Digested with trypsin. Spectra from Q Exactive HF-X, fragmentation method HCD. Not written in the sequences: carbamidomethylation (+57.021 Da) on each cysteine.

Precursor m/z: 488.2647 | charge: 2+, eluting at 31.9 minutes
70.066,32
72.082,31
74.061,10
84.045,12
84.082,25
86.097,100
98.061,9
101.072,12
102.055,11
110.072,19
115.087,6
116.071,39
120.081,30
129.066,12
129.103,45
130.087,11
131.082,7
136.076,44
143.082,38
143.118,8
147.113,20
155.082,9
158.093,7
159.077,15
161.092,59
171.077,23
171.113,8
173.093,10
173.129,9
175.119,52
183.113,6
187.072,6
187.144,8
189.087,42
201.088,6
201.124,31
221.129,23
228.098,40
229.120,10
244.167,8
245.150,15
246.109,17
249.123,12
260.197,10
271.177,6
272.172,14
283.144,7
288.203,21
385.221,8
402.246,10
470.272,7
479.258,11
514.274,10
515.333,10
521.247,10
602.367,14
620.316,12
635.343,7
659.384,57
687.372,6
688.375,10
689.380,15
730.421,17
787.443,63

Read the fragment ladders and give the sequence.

Precursor m/z = 488.2647, charge = 2+, neutral mass = 974.515 Da.

y ladder from the C-terminus, baseline water + proton = 19.018:
y1 175.119: +156.101 = R
y2 288.203: +113.084 = L/I
y3 402.246: +114.043 = N
y4 515.333: +113.087 = L/I
y5 602.367: +87.034 = S
y6 659.384: +57.017 = G
y7 730.421: +71.037 = A
y8 787.443: +57.022 = G
Last y ion to whole peptide (MH+): 188.08 = possibly G + M, or S + T (order not shown)

b ladder (N-terminus first), start = proton (1.007):
b2 189.087: +188.080 = possibly G + M, or S + T (order not shown)
b3 246.109: +57.022 = G

So far the sequence reads {188.080}GAGSLNLR, with masses in place of the unread parts. Read L as L or I.

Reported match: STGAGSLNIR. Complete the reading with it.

188.080 Da is ST, whose residues add up to 188.080.
Whole peptide: calculated 974.515 Da, measured 974.515.

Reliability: confident, 99%
Interpreted peaks:
| m/z | ion |
|---|---|
| 74.061 | imm. T |
| 86.097 | imm. L/I |
| 101.072 | GA-CO internal |
| 129.066 | GA internal |
| 131.082 | TG-CO internal |
| 158.093 | y1-NH3 |
| 159.077 | TG internal |
| 161.092 | a2 |
| 171.077 | b2-H2O |
| 173.129 | SL-CO internal |
| 175.119 | y1 |
| 183.113 | SL-H2O internal |
| 189.087 | b2 |
| 201.124 | SL internal |
| 228.098 | b3-H2O |
| 246.109 | b3 |
| 271.177 | y2-NH3 |
| 288.203 | y2 |
| 385.221 | y3-NH3 |
| 402.246 | y3 |
| 479.258 | precursor-H2O++ |
| 515.333 | y4 |
| 602.367 | y5 |
| 659.384 | y6 |
| 730.421 | y7 |
| 787.443 | y8 |